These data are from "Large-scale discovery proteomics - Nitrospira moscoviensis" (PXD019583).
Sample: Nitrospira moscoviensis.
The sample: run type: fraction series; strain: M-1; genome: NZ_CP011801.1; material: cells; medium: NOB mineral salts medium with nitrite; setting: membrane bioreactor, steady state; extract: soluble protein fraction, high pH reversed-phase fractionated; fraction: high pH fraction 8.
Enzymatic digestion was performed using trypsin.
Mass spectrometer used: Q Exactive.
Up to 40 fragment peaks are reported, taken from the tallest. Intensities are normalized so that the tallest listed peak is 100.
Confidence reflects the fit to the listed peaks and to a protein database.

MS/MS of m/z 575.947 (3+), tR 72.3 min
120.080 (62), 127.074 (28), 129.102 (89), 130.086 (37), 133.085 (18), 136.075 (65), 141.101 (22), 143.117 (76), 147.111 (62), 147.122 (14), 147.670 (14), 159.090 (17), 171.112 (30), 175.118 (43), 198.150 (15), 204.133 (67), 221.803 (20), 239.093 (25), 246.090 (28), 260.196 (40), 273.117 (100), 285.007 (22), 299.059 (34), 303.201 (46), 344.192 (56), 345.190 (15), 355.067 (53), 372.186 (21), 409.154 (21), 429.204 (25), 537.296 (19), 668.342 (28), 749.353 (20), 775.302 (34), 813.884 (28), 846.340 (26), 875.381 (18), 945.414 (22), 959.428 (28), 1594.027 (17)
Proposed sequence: VAGDRMDEAIMNYIK (0.99)
PTMs: none | Elemental formula: C73H120N20O24S2 | Explained intensity: 37% | Bond coverage: 7 of 14 | Source protein: Cell shape-determining protein MreB (mreB, A0A0K2G8L5) | Location: 186-200 | Taxon: Nitrospira moscoviensis | Precursor neutral mass: 1724.819 Da | Stretches of unproven order: G3-A9, N12-Y13
Identified fragments:
* 129.102 = y1-18
* 130.086 = y1-17
* 136.075 = imm. Y
* 143.117 = a2
* 147.111 = y1
* 171.112 = b2
* 260.196 = y2
* 409.154 = MNY internal
* 537.296 = y4
* 668.342 = y5
* 813.884 = y14^2
* 945.414 = b9